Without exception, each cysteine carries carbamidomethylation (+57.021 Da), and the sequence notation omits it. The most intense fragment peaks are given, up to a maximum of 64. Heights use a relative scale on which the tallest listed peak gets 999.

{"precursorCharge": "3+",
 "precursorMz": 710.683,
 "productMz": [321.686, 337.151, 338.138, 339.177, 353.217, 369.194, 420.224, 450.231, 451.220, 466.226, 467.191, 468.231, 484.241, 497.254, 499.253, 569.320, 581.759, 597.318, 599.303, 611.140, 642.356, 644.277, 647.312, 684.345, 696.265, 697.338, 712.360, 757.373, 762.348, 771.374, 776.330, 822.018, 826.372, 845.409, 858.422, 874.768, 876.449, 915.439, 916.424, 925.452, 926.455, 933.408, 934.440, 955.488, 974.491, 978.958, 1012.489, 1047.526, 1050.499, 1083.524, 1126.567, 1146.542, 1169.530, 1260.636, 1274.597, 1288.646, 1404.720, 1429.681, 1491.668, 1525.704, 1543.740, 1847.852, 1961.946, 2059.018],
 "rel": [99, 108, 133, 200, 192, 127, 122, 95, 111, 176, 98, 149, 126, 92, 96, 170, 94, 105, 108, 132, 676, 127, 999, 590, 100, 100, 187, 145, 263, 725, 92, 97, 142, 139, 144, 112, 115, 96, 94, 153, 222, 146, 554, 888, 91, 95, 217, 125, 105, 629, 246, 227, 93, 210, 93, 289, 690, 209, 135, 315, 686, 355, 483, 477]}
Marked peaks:
| m/z | ion |
|---|---|
| 369.194 | y3 +GHR |
| 569.320 | y5 +LS |
| 684.345 | y6 +N(deam) |
| 771.374 | y7 +S |
| 934.440 | y8 +Y |
| 1047.526 | y9 +L |
| 1429.681 | y13 |
| 1543.740 | y14 +N |
| 1961.946 | y18 |
| 2059.018 | y19 +P |
| 353.217 | b4 |
| 925.452 | b9 |
| 1012.489 | b10 +S |
| 1083.524 | b11 +A |
| 916.424 | y8-H2O |
| 1274.597 | y12-H2O |
| 1525.704 | y14-H2O |
Putative peptide: APLASFNHSSALYSN(deam)LSGHR (confident, 98%)
Elemental formula: C93H140N28O30
Monoisotopic mass: 2129.0290 Da
Bond coverage: 13 of 19
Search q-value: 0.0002
From protein: Synemin (SYNM, O15061)
Organism: Homo sapiens
Neutral mass: 2129.027 Da

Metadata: The sample derives from Homo sapiens. Cleaved with trypsin. The peptides were measured on timsTOF Pro. Note that fragments of known charge are reported as if singly charged.